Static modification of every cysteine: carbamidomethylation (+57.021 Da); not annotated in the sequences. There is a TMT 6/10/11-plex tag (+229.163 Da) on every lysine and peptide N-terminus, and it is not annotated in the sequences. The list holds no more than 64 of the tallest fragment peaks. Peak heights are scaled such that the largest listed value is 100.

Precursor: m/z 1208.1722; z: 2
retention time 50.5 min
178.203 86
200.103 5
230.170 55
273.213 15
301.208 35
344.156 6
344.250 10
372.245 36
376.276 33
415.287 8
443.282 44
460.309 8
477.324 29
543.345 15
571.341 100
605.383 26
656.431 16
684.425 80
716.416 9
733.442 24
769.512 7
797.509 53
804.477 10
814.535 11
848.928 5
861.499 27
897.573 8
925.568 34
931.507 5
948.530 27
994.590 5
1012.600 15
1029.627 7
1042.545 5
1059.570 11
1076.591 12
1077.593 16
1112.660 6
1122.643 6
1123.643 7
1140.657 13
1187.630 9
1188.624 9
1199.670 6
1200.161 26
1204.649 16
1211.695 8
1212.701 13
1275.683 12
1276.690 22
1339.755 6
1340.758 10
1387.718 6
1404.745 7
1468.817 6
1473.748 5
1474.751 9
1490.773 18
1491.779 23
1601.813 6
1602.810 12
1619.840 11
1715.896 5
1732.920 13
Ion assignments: {"376.276": "y1", "477.324": "y2", "605.383": "y3", "733.442": "y4", "804.477": "y5", "861.499": "y6", "948.530": "y7", "1076.591": "y8", "1204.649": "y9", "1275.683": "y10", "1490.773": "y12", "301.208": "b1", "372.245": "b2", "443.282": "b3", "571.341": "b4", "684.425": "b5", "797.509": "b6", "925.568": "b7", "1012.600": "b8", "1140.657": "b9", "1211.695": "b10", "1339.755": "b11", "716.416": "y4-NH3", "931.507": "y7-NH3", "1059.570": "y8-NH3", "1187.630": "y9-NH3", "1473.748": "y12-NH3", "1601.813": "y13-NH3", "994.590": "b8-H2O", "1122.643": "b9-H2O", "273.213": "a1", "344.250": "a2", "415.287": "a3", "543.345": "a4", "656.431": "a5", "769.512": "a6", "897.573": "a7", "1112.660": "a9", "1199.670": "prec-NH3++", "200.103": "internal-AQ", "344.156": "internal-QSQ", "230.170": "intact tag", "1077.593": "y8 isotope", "1123.643": "b9-H2O isotope", "1188.624": "y9-NH3 isotope", "1340.758": "b11 isotope", "1474.751": "y12-NH3 isotope", "1491.779": "y12 isotope", "1602.810": "y13-NH3 isotope"}
Sequence: AAAQLLQSQAQQSGAQQTK
How sure: high, 99%
Close rivals: none
Elemental formula: C96[13C]8H177N29[15N]2O34 | Intensity explained: 81% | Bond coverage: 18 of 18 | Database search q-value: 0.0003 | Protein match: Septin-11 (Septin11, Q8C1B7) | Location: 400-418 | Order not fixed by the main ion series: none

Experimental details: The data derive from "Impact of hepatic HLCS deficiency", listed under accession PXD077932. The origin of the sample is Mus musculus. The proteins were cleaved with trypsin. Spectra from Orbitrap Fusion Lumos, fragmentation method HCD.